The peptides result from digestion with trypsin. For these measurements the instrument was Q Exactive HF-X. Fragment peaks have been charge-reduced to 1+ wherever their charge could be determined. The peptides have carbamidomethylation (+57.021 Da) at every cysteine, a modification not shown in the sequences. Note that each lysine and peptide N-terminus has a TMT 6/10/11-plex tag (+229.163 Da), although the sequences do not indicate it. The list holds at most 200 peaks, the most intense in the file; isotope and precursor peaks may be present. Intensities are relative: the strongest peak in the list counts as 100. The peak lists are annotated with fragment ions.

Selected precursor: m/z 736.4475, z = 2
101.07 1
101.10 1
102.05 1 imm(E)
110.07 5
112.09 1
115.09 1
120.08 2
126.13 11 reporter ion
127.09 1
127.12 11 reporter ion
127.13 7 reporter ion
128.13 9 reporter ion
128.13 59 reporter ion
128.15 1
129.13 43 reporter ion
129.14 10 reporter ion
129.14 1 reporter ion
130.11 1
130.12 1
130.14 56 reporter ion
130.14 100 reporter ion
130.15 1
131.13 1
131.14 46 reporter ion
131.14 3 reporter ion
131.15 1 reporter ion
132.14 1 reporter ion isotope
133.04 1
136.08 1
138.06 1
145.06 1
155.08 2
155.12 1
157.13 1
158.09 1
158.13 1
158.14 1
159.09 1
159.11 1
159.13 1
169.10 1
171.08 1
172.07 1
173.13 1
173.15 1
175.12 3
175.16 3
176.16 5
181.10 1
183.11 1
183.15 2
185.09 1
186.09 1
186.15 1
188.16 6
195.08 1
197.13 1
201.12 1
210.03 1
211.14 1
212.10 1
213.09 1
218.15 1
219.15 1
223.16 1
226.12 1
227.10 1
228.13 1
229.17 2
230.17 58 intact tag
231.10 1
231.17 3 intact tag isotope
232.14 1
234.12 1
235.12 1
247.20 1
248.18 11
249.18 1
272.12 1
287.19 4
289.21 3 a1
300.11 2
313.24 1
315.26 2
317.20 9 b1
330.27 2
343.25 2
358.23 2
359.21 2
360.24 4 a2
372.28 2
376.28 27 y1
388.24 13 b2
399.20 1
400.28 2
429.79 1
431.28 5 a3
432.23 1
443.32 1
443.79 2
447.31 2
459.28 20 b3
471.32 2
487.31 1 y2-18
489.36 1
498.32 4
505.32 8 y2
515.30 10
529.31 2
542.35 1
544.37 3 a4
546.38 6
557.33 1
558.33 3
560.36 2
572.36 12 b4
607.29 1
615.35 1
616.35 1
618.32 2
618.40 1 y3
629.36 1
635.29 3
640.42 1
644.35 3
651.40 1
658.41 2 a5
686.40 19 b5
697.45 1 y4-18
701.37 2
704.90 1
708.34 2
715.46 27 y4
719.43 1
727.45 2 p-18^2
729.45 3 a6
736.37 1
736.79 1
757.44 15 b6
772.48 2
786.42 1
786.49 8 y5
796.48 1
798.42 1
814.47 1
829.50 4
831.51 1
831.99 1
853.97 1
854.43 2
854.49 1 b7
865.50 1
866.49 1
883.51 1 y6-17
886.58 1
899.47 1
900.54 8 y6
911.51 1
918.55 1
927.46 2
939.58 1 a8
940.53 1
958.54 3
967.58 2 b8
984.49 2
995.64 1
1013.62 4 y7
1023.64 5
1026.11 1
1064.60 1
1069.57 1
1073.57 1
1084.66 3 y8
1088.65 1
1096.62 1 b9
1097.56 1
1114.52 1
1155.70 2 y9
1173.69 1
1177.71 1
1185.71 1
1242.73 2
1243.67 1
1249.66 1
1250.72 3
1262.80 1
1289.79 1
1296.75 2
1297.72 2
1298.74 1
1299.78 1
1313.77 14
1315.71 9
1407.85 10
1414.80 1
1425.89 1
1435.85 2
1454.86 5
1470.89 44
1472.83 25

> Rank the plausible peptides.
SAALNAPIEK
Reliability: high, 99%

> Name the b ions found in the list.
b1, b2, b3, b4, b5, b6, b7, b8 and b9.